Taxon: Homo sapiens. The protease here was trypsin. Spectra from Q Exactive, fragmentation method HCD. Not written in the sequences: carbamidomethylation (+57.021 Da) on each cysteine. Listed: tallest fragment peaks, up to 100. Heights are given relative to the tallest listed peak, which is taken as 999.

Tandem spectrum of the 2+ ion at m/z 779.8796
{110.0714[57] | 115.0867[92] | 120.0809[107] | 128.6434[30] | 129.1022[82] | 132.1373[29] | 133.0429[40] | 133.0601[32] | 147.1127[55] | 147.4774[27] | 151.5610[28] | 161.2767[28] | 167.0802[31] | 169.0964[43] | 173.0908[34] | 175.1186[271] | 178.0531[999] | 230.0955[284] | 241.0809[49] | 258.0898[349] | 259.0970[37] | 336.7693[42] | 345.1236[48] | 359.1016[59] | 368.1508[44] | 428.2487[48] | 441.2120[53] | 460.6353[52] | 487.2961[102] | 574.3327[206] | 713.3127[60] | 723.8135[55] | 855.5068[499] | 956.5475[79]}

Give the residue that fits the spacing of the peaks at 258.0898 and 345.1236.
The interval measures 87.0338 and matches serine (S), residue mass 87.0320.

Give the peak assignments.
mz,ion
855.5068,y8
258.0898,b2
230.0955,a2
175.1186,y1
574.3327,y5
487.2961,y4
956.5475,y9
345.1236,b3
428.2487,y8++
169.0964,internal PA
133.0429,immonium C(cam)

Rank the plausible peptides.
PCSEETPAISPSKR 99%

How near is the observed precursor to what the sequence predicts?
m/z (calc) = 779.8801; error = -0.7 ppm.

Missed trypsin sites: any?
n = 1; after K13.

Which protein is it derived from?
Isoform 2 of Deoxyuridine 5'-triphosphate nucleotidohydrolase, mitochondrial (DUT, P33316-2), residues 2 to 15.

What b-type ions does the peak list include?
b2 and b3.